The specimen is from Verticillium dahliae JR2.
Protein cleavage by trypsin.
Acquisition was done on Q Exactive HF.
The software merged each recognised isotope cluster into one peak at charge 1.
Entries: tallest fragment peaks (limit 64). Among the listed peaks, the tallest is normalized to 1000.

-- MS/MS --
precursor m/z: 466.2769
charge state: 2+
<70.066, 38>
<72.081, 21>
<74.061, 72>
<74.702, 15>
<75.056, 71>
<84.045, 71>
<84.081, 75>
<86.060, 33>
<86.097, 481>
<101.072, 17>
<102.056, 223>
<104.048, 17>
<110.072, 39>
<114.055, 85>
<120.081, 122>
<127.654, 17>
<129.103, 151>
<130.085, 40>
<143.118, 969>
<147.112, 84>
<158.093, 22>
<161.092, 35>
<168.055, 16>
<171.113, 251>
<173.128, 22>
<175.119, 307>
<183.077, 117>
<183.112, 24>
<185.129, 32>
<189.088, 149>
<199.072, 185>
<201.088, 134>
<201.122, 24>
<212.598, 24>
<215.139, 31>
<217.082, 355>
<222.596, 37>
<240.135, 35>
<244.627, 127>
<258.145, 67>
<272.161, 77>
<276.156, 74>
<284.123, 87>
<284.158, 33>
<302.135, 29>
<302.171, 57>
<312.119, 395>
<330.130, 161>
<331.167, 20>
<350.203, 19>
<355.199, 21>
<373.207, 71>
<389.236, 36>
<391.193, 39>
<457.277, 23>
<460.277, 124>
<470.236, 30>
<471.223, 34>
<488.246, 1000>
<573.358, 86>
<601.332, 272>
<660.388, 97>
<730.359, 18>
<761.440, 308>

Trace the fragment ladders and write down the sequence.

The precursor's neutral mass is 930.539 Da, given m/z 466.2769 and charge 2+.

Beginning at water plus a proton (19.018), read the y ions from the C-terminus:
y1 147.112: +128.094 = K
y2 276.156: +129.044 = E
y3 389.236: +113.080 = L/I
y4 460.277: +71.041 = A
y5 573.358: +113.081 = L/I
y6 660.388: +87.030 = S
y7 761.440: +101.052 = T
From the last y ion up to MH+: 170.11 = possibly A + V, or G + L/I (order not shown)

b ladder (N-terminus first), start = proton (1.007):
b2 171.113: +170.106 = possibly A + V, or G + L/I (order not shown)
b3 272.161: +101.048 = T

Partial sequence: [170.106 Da]TSLALEK. L is written for L/I.

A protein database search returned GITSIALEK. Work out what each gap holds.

- GI: calculated 170.106, observed 170.106
The peptide's calculated mass is 930.539 Da.

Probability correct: 0.99
Identified fragments:
immonium T 74.061
immonium E-H2O 84.045
immonium K-NH3 84.081
immonium L/I 86.097
immonium E 102.056
y1-H2O 129.103
y1-NH3 130.085
a2 143.118
y1 147.112
b2 171.113
y2-H2O 258.145
b3 272.161
y2 276.156
int. ITS-H2O 284.158
int. ITS 302.171
int. TSIA 373.207
y3 389.236
parent-H2O++ 457.277
y4 460.277
y5 573.358
y6 660.388
y7 761.440